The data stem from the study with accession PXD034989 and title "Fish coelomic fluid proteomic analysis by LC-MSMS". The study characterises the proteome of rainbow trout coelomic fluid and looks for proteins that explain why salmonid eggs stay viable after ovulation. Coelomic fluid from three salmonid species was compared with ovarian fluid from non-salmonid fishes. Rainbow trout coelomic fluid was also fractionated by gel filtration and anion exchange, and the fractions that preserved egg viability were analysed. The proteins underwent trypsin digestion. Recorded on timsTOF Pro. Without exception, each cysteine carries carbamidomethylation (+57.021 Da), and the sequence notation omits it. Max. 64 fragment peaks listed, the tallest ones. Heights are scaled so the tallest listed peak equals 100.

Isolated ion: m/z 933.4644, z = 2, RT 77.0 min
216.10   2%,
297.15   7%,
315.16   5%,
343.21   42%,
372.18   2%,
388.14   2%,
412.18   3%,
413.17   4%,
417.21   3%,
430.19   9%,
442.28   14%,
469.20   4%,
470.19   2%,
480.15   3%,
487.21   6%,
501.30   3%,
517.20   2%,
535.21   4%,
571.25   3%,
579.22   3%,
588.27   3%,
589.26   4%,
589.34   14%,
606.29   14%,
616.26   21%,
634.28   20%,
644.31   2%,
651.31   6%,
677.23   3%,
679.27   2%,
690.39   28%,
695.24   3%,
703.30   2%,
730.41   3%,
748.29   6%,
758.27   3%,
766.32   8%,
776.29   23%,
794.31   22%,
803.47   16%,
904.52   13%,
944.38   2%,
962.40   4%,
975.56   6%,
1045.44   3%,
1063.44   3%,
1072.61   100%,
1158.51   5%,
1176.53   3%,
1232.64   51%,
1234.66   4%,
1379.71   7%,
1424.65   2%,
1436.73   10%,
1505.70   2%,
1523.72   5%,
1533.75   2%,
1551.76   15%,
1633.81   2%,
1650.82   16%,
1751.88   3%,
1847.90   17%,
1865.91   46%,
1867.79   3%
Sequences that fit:
#1 NTVDGFCPATLTFVPAR	99%
PTMs: only the fixed ones
Molecular formula: C83H128N22O25S
Calculated monoisotopic mass: 1864.9142 Da
Precursor mass error: +0.0 ppm
Explained intensity: 80%
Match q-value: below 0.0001
Neutral mass: 1864.914 Da
Order not shown by the fragments: P15-R17
Fragment assignments:
216.10   2% [b2],
297.15   7% [b3-H2O],
315.16   5% [b3],
343.21   42% [y3],
372.18   2% [none],
388.14   2% [none],
412.18   3% [b4-H2O],
413.17   4% [b4-NH3],
417.21   3% [none],
430.19   9% [b4],
442.28   14% [y4],
469.20   4% [b5-H2O],
470.19   2% [b5-NH3],
480.15   3% [DGFC internal],
487.21   6% [b5],
501.30   3% [none],
517.20   2% [none],
535.21   4% [none],
571.25   3% [none],
579.22   3% [none],
588.27   3% [none],
589.26   4% [none],
589.34   14% [y5],
606.29   14% [a6],
616.26   21% [none],
634.28   20% [b6],
644.31   2% [none],
651.31   6% [none],
677.23   3% [none],
679.27   2% [none],
690.39   28% [y6],
695.24   3% [none],
703.30   2% [none],
730.41   3% [none],
748.29   6% [none],
758.27   3% [none],
766.32   8% [a7],
776.29   23% [none],
794.31   22% [b7],
803.47   16% [y7],
904.52   13% [y8],
944.38   2% [none],
962.40   4% [b9],
975.56   6% [y9],
1045.44   3% [b10-H2O],
1063.44   3% [b10],
1072.61   100% [y10],
1158.51   5% [b11-H2O],
1176.53   3% [b11],
1232.64   51% [y11],
1234.66   4% [none],
1379.71   7% [y12],
1424.65   2% [b13],
1436.73   10% [y13],
1505.70   2% [b14-H2O],
1523.72   5% [b14],
1533.75   2% [y14-H2O],
1551.76   15% [y14],
1633.81   2% [none],
1650.82   16% [y15],
1751.88   3% [y16],
1847.90   17% [none],
1865.91   46% [p],
1867.79   3% [none]